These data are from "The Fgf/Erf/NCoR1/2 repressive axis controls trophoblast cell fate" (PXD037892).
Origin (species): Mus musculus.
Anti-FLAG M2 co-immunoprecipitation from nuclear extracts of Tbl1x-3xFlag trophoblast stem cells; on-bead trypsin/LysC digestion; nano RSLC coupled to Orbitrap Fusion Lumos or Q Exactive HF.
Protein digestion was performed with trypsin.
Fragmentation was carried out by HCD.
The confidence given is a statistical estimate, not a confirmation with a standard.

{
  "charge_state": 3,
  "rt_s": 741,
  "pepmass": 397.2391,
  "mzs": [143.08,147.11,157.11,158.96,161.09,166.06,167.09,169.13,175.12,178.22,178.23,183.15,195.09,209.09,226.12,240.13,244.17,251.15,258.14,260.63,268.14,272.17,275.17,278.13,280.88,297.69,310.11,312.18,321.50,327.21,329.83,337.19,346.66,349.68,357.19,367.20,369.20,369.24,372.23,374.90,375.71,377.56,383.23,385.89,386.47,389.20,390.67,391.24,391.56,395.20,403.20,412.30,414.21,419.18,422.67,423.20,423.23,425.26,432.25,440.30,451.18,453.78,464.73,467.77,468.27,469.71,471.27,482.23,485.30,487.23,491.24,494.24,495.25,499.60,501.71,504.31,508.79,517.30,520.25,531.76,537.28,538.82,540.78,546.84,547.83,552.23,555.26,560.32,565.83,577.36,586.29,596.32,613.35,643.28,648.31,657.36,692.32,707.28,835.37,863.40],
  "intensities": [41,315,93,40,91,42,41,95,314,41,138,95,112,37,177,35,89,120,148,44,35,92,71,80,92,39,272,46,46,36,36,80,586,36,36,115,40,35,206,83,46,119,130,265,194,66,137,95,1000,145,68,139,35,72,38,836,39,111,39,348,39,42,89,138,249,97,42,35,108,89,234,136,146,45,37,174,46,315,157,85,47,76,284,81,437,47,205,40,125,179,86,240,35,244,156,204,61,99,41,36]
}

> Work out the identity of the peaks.
* 175.12 = y1
* 272.17 = y2
* 613.35 = y5
* 375.71 = y6++
* 432.25 = y7++
* 467.77 = y8++
* 517.30 = y9++
* 327.21 = b3
* 440.30 = b4
* 577.36 = b5
* 157.11 = y1-H2O
* 468.27 = y4-NH3
* 596.32 = y5-NH3
* 367.20 = y6-NH3++
* 508.79 = y9-NH3++
* 412.30 = a4
* 391.24 = precursor-H2O+++
* 391.56 = precursor-NH3+++

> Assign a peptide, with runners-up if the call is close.
RVALHQGRPR
P(correct): 99%